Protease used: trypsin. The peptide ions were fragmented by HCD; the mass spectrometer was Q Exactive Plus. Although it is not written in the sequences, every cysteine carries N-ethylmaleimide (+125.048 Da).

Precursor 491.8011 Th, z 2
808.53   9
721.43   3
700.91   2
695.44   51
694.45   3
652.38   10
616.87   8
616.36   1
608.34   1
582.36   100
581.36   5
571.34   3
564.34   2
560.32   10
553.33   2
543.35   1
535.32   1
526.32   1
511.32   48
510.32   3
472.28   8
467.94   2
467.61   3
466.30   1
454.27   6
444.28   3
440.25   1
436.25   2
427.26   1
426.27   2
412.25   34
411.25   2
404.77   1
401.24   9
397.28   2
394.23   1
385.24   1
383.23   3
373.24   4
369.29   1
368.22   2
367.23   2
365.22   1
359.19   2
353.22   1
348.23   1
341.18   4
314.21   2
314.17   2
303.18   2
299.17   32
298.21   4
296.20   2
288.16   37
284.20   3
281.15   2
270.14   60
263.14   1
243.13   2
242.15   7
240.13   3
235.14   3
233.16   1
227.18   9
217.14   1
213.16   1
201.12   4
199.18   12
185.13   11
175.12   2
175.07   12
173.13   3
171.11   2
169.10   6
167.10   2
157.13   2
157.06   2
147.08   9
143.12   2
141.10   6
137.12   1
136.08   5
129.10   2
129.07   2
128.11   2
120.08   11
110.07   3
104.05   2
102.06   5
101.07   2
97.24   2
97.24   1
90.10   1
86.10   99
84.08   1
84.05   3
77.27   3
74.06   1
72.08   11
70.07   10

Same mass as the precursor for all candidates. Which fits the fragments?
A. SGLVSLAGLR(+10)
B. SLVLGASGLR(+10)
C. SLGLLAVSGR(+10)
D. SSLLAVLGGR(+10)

The peptide is SSLLAVLGGR(+10) (D). The number of matched b and y ions is 3 for A, 3 for B, 3 for C and 15 for D.

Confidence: 99%
Interpreted peaks: y6 at 582.36, imm L/I at 86.10, b3-H2O at 270.14, y7 at 695.44, y5 at 511.32, b3 at 288.16, y4 at 412.25, y3 at 299.17, b2 at 175.07, internal LL-CO at 199.18, imm V at 72.08, y1 at 185.13, internal LL at 227.18, a2 at 147.08, b4 at 401.24, y8 at 808.53, b5 at 472.28, y2 at 242.15, b5-H2O at 454.27, a4 at 373.24, internal LLA at 298.21, internal SL at 201.12, b6 at 571.34, internal SL-CO at 173.13, a5 at 444.28, b4-H2O at 383.23, internal LAV at 284.20, b2-H2O at 157.06, internal AV-CO at 143.12, internal AV at 171.11, b6-H2O at 553.33, internal LLAV at 397.28, internal SLL at 314.21, internal SLL-H2O at 296.20, y7^2 at 348.23, internal VL at 213.16, internal SLLA at 385.24, a6 at 543.35, y8^2 at 404.77